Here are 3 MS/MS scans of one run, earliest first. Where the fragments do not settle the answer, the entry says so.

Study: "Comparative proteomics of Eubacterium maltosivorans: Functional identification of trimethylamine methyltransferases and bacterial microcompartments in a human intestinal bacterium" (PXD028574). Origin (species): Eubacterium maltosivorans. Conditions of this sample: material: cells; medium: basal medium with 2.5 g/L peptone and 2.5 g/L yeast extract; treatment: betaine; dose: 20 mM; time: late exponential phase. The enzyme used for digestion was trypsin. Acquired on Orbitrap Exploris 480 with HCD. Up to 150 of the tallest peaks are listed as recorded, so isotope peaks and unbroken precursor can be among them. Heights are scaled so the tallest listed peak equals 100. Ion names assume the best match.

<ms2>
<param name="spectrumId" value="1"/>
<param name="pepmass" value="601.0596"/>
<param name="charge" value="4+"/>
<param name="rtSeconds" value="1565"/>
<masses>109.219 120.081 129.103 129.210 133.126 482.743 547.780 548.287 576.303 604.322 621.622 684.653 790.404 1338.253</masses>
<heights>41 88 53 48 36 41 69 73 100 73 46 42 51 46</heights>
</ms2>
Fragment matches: 576.303 = y(5); 790.404 = y(7) +DV; 547.780 = b(12) 2+; 604.322 = b(13) 2+ +I; 120.081 = imm(F)
Peptide matches:
1. DTKGGAGHGSLIIFGAEDVSDAKR | 60%
2. something unlisted | 40%

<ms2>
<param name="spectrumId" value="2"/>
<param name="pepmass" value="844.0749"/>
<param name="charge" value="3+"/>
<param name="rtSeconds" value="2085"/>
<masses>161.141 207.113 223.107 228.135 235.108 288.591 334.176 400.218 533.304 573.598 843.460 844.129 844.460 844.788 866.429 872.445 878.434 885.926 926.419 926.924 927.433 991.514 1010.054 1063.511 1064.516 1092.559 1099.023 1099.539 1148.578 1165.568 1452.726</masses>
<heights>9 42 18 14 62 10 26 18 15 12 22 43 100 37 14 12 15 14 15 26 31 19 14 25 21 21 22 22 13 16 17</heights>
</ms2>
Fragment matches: 1165.568 = y(11); 1452.726 = y(14) +SSL; 1063.511 = y(21) 2+; 1099.023 = y(22) 2+ +A; 1148.578 = y(23) 2+ +V; 235.108 = b(2) +SF; 334.176 = b(3) +V; 533.304 = y(5)-NH3; 207.113 = a(2); 228.135 = internal VAG
Peptide matches:
1. SFVAGADIGEMSSLTQAEGEAFGKK | 60%
2. something unlisted | 40%

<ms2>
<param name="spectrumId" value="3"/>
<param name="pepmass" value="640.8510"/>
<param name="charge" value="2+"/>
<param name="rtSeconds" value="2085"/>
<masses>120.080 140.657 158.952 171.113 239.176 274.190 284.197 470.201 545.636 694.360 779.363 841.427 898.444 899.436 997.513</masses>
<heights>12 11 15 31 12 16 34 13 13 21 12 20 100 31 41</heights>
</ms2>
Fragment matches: 274.190 = y(2) +VR; 694.360 = y(6); 841.427 = y(7) +F; 898.444 = y(8) +G; 997.513 = y(9) +V; 171.113 = b(2) +VA; 284.197 = b(3) +L; 120.080 = imm(F)
Peptide matches:
1. VALVGFGTFDVR | 99%
Precursor error: -3.9 ppm; From protein: HU family DNA-binding protein (CPZ25_009200, A0A4P9C9X5); Position in protein: 42-53; Taxon: Eubacterium maltosivorans